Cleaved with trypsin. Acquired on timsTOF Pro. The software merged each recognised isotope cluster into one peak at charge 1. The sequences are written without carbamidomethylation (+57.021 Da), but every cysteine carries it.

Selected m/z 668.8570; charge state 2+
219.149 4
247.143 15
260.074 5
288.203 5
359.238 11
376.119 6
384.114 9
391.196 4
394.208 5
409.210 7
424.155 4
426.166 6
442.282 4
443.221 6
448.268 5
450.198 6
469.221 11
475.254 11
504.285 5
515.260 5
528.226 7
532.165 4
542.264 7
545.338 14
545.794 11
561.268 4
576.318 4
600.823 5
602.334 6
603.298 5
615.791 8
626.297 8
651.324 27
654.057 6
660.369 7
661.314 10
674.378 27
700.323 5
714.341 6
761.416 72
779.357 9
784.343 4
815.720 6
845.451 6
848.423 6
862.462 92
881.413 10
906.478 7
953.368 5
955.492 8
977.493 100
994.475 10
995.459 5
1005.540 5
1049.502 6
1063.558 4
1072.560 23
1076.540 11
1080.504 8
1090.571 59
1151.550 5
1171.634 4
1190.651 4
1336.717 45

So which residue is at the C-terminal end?
It is arginine (R).

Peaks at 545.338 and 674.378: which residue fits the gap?
Delta = 129.040; match: glutamate (E) (residue mass 129.043).

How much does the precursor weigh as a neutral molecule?
The value is 1335.699 Da, the product of (m/z − 1.00728) and 2.

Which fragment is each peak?
y2: 288.203
y3: 359.238
y5: 545.338
y6: 674.378
y7: 761.416
y8: 862.462
y9: 977.493
y10: 1090.571
y10^2: 545.794
b2: 247.143
b4: 475.254
b10: 1049.502
y8-17: 845.451
y10-18: 1072.560
y11-18: 1171.634
a2: 219.149

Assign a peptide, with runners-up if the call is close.
- FVLDTSESVALR (prob. 99%)

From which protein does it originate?
Collagen alpha-1(VI) chain (COL6A1, P12109), residues 40 to 51.